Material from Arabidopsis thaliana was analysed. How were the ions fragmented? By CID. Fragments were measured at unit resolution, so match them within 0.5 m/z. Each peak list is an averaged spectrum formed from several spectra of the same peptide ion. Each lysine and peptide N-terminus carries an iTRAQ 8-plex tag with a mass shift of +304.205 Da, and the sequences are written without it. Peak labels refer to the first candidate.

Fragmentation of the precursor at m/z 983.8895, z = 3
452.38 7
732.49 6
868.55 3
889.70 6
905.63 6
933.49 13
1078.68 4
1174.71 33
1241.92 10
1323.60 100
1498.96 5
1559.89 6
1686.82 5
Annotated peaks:
b5 732.49
y5 905.63
b13 1498.96
Putative IDs:
- AVADASILGAPVESMTLNQQVVK (confidence 60%)